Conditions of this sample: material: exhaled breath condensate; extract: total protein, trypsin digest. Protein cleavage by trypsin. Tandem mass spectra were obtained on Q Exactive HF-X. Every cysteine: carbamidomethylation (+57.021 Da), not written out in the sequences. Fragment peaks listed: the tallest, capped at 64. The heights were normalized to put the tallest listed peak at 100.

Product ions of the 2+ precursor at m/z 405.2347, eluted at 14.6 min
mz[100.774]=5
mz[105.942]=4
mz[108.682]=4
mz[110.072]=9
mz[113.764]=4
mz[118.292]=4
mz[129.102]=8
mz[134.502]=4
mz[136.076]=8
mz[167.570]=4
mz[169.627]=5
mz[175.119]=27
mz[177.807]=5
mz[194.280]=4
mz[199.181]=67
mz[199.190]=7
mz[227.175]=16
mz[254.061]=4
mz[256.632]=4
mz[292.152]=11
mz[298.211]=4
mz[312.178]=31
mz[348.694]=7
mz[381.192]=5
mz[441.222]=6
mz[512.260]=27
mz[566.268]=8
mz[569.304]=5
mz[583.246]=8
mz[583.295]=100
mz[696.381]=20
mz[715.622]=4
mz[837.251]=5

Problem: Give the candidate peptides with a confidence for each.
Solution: {"LLAAEHR": "99%"}

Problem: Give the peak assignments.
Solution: 110.07 Imm-H, 175.12 y1, 199.18 a2, 227.18 b2, 256.63 y4++, 292.15 y5++, 298.21 b3, 312.18 y2, 348.69 y6++, 441.22 y3, 512.26 y4, 566.27 y5-NH3, 583.30 y5, 696.38 y6

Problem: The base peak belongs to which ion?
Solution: Peak at m/z 583.295, assigned y5: the last 5 residues (AAEHR), charge 1+.